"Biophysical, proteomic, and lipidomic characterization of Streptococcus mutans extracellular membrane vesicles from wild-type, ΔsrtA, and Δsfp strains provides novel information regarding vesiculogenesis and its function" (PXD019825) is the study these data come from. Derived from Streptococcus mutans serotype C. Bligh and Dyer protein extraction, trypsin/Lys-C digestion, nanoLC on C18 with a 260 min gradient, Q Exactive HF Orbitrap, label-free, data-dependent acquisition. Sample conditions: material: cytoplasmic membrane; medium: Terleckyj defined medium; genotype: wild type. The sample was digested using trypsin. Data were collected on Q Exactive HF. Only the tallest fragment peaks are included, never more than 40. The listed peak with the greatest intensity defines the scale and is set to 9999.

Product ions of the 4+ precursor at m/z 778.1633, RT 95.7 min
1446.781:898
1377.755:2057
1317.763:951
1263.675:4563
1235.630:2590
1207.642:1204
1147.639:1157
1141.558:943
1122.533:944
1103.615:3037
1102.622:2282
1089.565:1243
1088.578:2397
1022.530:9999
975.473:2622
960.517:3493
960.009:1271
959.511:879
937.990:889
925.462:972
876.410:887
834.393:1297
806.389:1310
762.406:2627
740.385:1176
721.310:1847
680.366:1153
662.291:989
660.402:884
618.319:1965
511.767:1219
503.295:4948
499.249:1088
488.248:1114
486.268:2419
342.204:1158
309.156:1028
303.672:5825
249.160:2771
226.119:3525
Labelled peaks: 226.119: b5^3+; 486.268: y4; 488.248: b8^2+; 499.249: int PQTTA; 511.767: y8^2+; 618.319: b10^2+; 680.366: y12-NH3^2+; 762.406: y6; 876.410: b7; 925.462: y7; 937.990: y17^2+; 975.473: b8; 1022.530: y8; 1088.578: b9; 1207.642: a10; 1235.630: b10; 1263.675: y11
Potential peptides:
1. RFKDEEAVIFPQTTAIGALPYYITHTK (very likely)
Mods: none; Chemical formula: C145H221N35O41; Precursor mass error: -1.4 ppm; Explained intensity: 49%; Bonds covered: 10 of 26; Protein match: Methylenetetrahydrofolate--tRNA-(uracil-5-)-methyltransferase TrmFO (trmFO, P05428); Location: 372-398; Protein's organism: Streptococcus mutans; Neutral mass: 3108.624 Da; Order not fixed by the main ion series: R1-E5, E6-A7, P11-I16, G17-L19, Y22-I23, T24-K27